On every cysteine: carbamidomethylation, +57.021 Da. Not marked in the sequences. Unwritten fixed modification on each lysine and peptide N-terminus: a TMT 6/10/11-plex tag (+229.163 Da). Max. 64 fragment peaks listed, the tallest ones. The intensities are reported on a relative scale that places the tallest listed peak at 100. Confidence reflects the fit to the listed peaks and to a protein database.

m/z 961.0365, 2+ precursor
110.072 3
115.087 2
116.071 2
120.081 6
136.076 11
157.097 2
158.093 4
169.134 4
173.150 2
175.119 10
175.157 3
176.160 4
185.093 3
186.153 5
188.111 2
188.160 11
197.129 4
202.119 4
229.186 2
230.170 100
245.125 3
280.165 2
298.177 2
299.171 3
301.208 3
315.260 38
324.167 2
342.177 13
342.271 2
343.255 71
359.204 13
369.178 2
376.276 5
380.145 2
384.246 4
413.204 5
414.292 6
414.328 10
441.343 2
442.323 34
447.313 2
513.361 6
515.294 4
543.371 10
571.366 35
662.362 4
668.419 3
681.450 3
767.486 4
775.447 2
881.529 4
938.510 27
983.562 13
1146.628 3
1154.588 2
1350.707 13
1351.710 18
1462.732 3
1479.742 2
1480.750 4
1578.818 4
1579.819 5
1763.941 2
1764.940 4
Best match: LVEPVTDYLFGVPSR
How sure: 99%
Formula: C87[13C]4H142N19[15N]O25 | Calculated monoisotopic mass: 1920.0560 Da | Precursor mass error: +1.3 ppm | Intensity explained: 84% | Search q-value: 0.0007 | Protein: Platelet-derived growth factor receptor beta (Pdgfrb, P05622) | Taxon: Mus musculus | Precursor neutral mass: 1920.058 Da | Order not fixed by the main ion series: T6-D7, G11-V12, P13-S14
Fragment matches:
120.081	imm(F)
136.076	imm(Y)
157.097	int GV
158.093	y1-17
169.134	int PV-28
175.119	y1
185.093	int PS
197.129	int PV
230.170	intact tag
245.125	y2-17
280.165	int PVT-18
298.177	int PVT
315.260	a1
342.177	y3-17
343.255	b1
359.204	y3
380.145	int TDY
413.204	int PVTD
414.328	a2
442.323	b2
515.294	y5
543.371	a3
571.366	b3
662.362	y6
668.419	b4
767.486	b5
775.447	y7
938.510	y8
983.562	b7
1146.628	b8
1154.588	y10
1350.707	y12
1351.710	y12 iso1
1462.732	y13-17
1479.742	y13
1578.818	y14
1579.819	y14 iso1

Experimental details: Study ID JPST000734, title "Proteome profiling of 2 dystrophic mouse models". Species: Mus musculus. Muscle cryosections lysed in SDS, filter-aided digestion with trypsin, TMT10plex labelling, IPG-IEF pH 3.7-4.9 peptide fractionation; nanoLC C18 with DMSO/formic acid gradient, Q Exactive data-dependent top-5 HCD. Digestion was done with trypsin. Instrument: Q Exactive; fragmentation: HCD.